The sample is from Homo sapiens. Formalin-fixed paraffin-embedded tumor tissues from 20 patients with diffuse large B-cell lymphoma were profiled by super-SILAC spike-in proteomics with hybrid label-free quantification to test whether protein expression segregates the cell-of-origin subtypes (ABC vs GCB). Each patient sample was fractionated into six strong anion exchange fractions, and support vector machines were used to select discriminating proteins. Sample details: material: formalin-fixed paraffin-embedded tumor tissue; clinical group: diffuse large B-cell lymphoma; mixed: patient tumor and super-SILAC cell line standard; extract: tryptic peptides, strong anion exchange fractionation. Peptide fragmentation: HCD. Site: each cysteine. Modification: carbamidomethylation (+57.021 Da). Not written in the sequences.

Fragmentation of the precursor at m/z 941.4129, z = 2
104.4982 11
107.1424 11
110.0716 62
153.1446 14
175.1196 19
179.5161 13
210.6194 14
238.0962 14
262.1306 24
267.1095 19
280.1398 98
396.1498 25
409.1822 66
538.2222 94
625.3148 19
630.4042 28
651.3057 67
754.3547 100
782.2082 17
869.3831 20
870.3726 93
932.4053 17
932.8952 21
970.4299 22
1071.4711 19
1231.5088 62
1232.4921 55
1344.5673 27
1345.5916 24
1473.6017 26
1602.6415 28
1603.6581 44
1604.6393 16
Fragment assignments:
- y1, 175.1196
- y5, 625.3148
- y6, 754.3547
- y7, 869.3831
- y8, 970.4299
- y9, 1071.4711
- y10, 1231.5088
- y14^2+, 870.3726
- b3, 280.1398
- b4, 409.1822
- b5, 538.2222
- b6, 651.3057
- b3-18, 262.1306
- precursor-18^2+, 932.4053
- precursor-17^2+, 932.8952
- int HE, 267.1095
- int HEE, 396.1498
- imm. H, 110.0716
Possible sequences:
#1 AAHEEICTTN(deam)EGVMYR (prob. 99%)
PTMs: deamidation on N10; Monoisotopic mass: 1880.8033 Da; Bonds covered: 11 of 15; Taxon: Homo sapiens; Neutral mass: 1880.811 Da; Order not fixed by the main ion series: G12-Y15